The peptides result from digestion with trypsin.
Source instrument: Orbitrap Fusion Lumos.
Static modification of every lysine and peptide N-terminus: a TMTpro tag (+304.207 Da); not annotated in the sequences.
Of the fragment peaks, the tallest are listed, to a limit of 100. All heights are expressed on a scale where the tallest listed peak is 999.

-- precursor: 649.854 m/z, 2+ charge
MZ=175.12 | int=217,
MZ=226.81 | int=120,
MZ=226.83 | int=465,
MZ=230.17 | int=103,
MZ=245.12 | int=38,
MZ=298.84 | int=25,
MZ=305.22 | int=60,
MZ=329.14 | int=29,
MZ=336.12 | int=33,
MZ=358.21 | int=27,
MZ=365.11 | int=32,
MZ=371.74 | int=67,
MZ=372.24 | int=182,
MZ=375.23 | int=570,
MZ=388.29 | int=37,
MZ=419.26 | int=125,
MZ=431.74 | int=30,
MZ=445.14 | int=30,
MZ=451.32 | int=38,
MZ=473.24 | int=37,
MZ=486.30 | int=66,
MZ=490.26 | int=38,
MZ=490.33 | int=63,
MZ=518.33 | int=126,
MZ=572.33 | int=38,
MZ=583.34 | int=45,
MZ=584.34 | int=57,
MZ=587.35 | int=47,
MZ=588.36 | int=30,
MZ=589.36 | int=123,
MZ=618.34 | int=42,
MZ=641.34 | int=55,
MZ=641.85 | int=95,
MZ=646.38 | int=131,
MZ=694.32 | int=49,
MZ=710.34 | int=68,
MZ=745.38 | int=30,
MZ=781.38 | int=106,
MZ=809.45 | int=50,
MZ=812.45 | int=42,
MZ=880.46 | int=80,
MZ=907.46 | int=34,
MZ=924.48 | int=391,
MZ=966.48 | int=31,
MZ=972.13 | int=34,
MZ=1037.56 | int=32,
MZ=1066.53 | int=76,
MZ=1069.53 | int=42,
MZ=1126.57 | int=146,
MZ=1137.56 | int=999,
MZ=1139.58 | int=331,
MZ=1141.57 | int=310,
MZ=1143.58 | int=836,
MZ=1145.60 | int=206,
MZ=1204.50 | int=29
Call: NVAGYDLSR (0.99)
Chemical formula: C50[13C]7H92N14[15N]2O18
Explained intensity: 34%
Cleavages seen: 8 of 8
Observed mass: 1297.693 Da
Residues whose order the peaks leave open: none
Identified fragments: 175.12 is y1, 375.23 is y3, 490.26 is y4, 710.34 is y6, 781.38 is y7, 880.46 is y8, 419.26 is b1, 518.33 is b2, 589.36 is b3, 646.38 is b4, 809.45 is b5, 924.48 is b6, 1037.56 is b7, 245.12 is y2-NH3, 358.21 is y3-NH3, 473.24 is y4-NH3, 572.33 is b3-NH3, 907.46 is b6-NH3, 490.33 is a2, 641.34 is parent-NH3 2+, 336.12 is internal GYD, 305.22 is cleaved tag